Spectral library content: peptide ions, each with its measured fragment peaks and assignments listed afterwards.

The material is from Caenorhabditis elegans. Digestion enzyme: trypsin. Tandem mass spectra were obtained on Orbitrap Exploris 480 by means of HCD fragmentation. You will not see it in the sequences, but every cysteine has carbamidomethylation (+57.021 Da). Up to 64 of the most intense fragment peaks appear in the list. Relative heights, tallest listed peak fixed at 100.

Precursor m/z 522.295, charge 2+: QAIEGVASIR
(120.08, 4)
(129.10, 7)
(136.08, 8)
(141.70, 2)
(154.10, 13)
(155.08, 17)
(157.13, 2)
(160.12, 2)
(172.11, 27) <a2>
(175.12, 14) <y1>
(182.09, 29) <b2-18>
(183.08, 5) <b2-17>
(187.07, 2) <internal EG>
(200.10, 27) <b2>
(207.11, 2)
(215.14, 5) <internal IE-28>
(224.86, 2)
(240.14, 4)
(243.13, 10) <internal IE>
(264.18, 2)
(268.13, 3)
(268.16, 11)
(274.09, 2)
(294.38, 2)
(295.18, 12) <b3-18>
(296.16, 17) <b3-17>
(300.15, 5) <internal IEG>
(313.19, 11) <b3>
(358.20, 2) <y3-17>
(375.23, 13) <y3>
(397.21, 2)
(424.22, 7) <b4-18>
(425.20, 2) <b4-17>
(446.27, 39) <y4>
(482.23, 5) <b5-17>
(504.28, 3)
(513.29, 100) <precursor-18^2>
(545.34, 12) <y5>
(602.36, 82) <y6>
(713.39, 12) <y7-18>
(731.40, 83) <y7>
(809.42, 2)
(844.48, 61) <y8>
(872.01, 3)
(915.53, 12) <y9>
Estimated confidence: confident, 99%

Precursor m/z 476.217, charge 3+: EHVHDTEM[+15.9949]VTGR
(129.10, 21)
(147.81, 12)
(166.06, 27)
(175.12, 16) <y1>
(221.10, 25)
(232.14, 34) <y2>
(232.33, 13)
(249.10, 36) <b2-18>
(258.15, 22)
(267.11, 28) <b2>
(300.63, 20) <b5-18^2>
(333.19, 100) <y3>
(337.15, 30)
(342.15, 14)
(342.65, 14)
(351.15, 36) <b6-18^2>
(360.16, 14) <b6^2>
(415.67, 13) <b7-18^2>
(424.68, 17) <b7^2>
(425.17, 15)
(432.25, 93) <y4>
(442.87, 15)
(448.88, 51)
(460.22, 14)
(480.69, 14)
(489.68, 17)
(499.24, 14)
(515.29, 33) <y5-64>
(526.23, 13)
(547.27, 14)
(548.77, 14)
(564.78, 13)
(578.78, 32)
(579.29, 52) <y5>
(598.27, 15)
(830.34, 13) <b7-18>
(848.36, 18) <b7>
(860.41, 19) <y8-64>
(1048.48, 12)
Estimated confidence: confident, 99%

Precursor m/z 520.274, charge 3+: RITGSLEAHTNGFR
(120.08, 12) <immonium F>
(129.10, 8)
(147.11, 14)
(157.11, 4) <y1-18>
(158.09, 6) <y1-17>
(175.12, 19) <y1>
(183.15, 4)
(209.10, 8) <internal AH>
(228.13, 25)
(233.16, 4)
(276.17, 5)
(294.18, 33)
(347.21, 4)
(357.18, 30) <y6-18^2>
(366.18, 44) <y6^2>
(375.20, 6)
(379.21, 8) <y3>
(384.18, 4)
(388.75, 9)
(392.70, 18) <y7-18^2>
(401.70, 23) <y7^2>
(407.26, 5)
(457.22, 5) <y8-18^2>
(469.26, 14)
(483.26, 15) <b9^2>
(493.25, 31) <y4>
(497.28, 4) <b5-18>
(499.59, 5)
(502.59, 4)
(508.26, 13)
(510.78, 5)
(514.27, 92) <precursor-18^3>
(514.69, 5)
(515.28, 35) <b5>
(516.30, 7)
(533.78, 7) <b10^2>
(534.29, 8) <b10^2 isotope>
(550.28, 4)
(576.29, 3) <y5-18>
(577.27, 6) <y5-17>
(582.39, 4)
(594.30, 100) <y5>
(600.38, 13) <a6>
(619.32, 6) <b12^2>
(628.37, 36) <b6>
(645.32, 6) <y12^2>
(670.35, 3)
(679.45, 7)
(701.85, 4) <y13^2>
(713.34, 5) <y6-18>
(729.43, 14) <a7>
(731.35, 33) <y6>
(732.37, 12)
(740.38, 6) <b7-17>
(757.42, 73) <b7>
(759.41, 4)
(776.50, 7)
(800.46, 21) <a8>
(802.39, 22) <y7>
(811.43, 4) <b8-17>
(828.45, 69) <b8>
(828.65, 5)
(931.44, 7) <y8>
(1510.86, 4)
Estimated confidence: confident, 99%

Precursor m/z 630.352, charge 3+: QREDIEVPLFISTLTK
(120.08, 20) <immonium F>
(147.11, 17) <y1>
(183.15, 58) <internal PL-28>
(195.15, 11)
(211.14, 23) <internal PL>
(231.07, 12)
(435.72, 14) <b7^2>
(510.31, 30) <y9^2>
(529.23, 24) <b4>
(549.32, 22) <y5>
(642.32, 16) <b5>
(662.40, 30) <y6>
(771.35, 100) <b6>
(809.47, 47) <y7>
(842.44, 16)
(870.43, 62) <b7>
(875.43, 16)
(923.56, 15)
(1019.61, 49) <y9>
Estimated confidence: confident, 99%

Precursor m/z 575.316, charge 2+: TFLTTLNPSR
(120.08, 29) <immonium F>
(129.10, 16)
(130.09, 12)
(136.08, 27)
(147.11, 13)
(157.10, 33)
(171.11, 8)
(173.13, 96)
(175.12, 16) <y1>
(185.09, 26)
(187.11, 8)
(187.14, 9)
(201.09, 17)
(201.12, 38)
(215.14, 9)
(221.13, 100) <a2>
(233.16, 11)
(244.09, 14)
(249.12, 58) <b2>
(301.19, 9)
(343.16, 9)
(344.19, 9) <y6^2>
(350.73, 9)
(359.20, 12) <y3>
(362.21, 10) <b3>
(373.13, 11)
(413.70, 13)
(450.77, 9)
(470.19, 13)
(472.20, 9)
(473.24, 20) <y4>
(519.29, 11)
(530.34, 19)
(535.82, 9)
(546.96, 30)
(547.30, 12)
(557.22, 15)
(569.25, 11)
(586.33, 21) <y5>
(601.37, 62)
(619.36, 10)
(623.31, 10)
(656.28, 34)
(668.32, 9)
(687.37, 37) <y6>
(700.44, 48)
(706.90, 9)
(739.36, 8)
(755.35, 16)
(757.86, 10)
(771.41, 12)
(788.42, 78) <y7>
(818.44, 10)
(819.45, 22)
(826.40, 10)
(829.49, 31)
(883.49, 9) <y8-18>
(900.53, 36)
(901.50, 70) <y8>
(947.48, 9)
(948.48, 30)
(951.52, 8)
(971.56, 51)
(1070.63, 27)
Estimated confidence: confident, 99%

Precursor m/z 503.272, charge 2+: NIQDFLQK
(120.08, 100) <immonium F>
(129.10, 7) <y1-18>
(130.09, 4) <y1-17>
(136.07, 2)
(147.11, 8) <y1>
(228.13, 1) <b2>
(233.16, 59)
(240.13, 2)
(244.09, 6)
(257.16, 4) <y2-18>
(258.14, 5) <y2-17>
(261.16, 9)
(275.17, 7) <y2>
(356.19, 3) <b3>
(358.13, 8)
(376.18, 2) <internal DFL>
(388.25, 4) <y3>
(429.74, 1)
(443.22, 2) <a4>
(454.19, 1) <b4-17>
(471.22, 7) <b4>
(485.27, 2)
(488.24, 2)
(582.25, 1)
(584.30, 1)
(599.28, 2)
(612.35, 1)
(613.33, 5)
(630.35, 9)
(710.34, 1)
(727.37, 1)
(728.36, 6)
(745.38, 65)
(841.44, 2)
(858.46, 19)
Estimated confidence: confident, 99%